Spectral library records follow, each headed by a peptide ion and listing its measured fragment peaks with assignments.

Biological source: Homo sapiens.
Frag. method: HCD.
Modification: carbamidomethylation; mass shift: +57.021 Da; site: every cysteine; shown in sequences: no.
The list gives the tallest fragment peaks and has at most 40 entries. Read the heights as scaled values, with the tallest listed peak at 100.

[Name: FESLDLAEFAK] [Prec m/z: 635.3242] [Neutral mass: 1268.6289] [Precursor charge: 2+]
m/z	I(rel) [%]	annotation
102.055	8	Imm-E
110.072	3
120.081	100	Imm-F
129.103	5	y1-H2O
130.087	5	y1-NH3
137.098	3
147.114	9	y1
155.118	4
166.711	5
173.129	6
183.114	4
186.092	5
196.324	3
200.140	17	y2-H2O
201.088	4	internal AE
201.124	11	y2-NH3
218.151	8	y2
228.134	4
229.119	5	internal LD
248.697	3
249.125	57	a2
254.150	3
258.584	3
277.120	24	b2
300.157	5	internal DLA
314.170	4	internal LAE
316.153	10	internal SLD
346.142	7	b3-H2O
364.151	5	b3
365.220	17	y3
429.200	4	internal DLAE
494.263	8	y4
565.301	11	y5
586.524	3
678.386	11	y6
793.414	12	y7
993.530	15	y9
1031.527	3
1041.451	4
1149.842	4
END
ID confidence: 0.99

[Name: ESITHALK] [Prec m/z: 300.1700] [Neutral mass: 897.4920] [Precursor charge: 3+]
m/z	I(rel) [%]	annotation
110.072	14	Imm-H
126.055	45
129.102	29	y1-H2O
130.086	25	y1-NH3
147.113	36	y1
154.050	9
155.118	5
171.076	40
173.128	66	internal SI-CO
187.145	9	internal IT-CO
195.088	9
196.966	5
199.072	14	b2-H2O
201.124	9	internal SI
209.103	20	internal HA
211.119	6	internal TH-CO
215.139	5	internal IT
222.087	5
234.650	39	y4^2+
239.114	35	internal TH
260.197	9	y2
266.150	6
271.998	8
282.051	10
283.049	7
285.174	100	y5^2+
292.140	6	internal THA-H2O
302.059	9
304.177	6
310.150	47	internal THA
322.188	8	internal HAL
331.233	46	y3
341.716	20	y6^2+
376.227	9	y7-H2O^2+
385.231	9	y7^2+
423.234	21	internal ITHA
441.247	7
468.293	40	y4
551.332	5	y5-H2O
569.341	76	y5
END
ID confidence: 0.99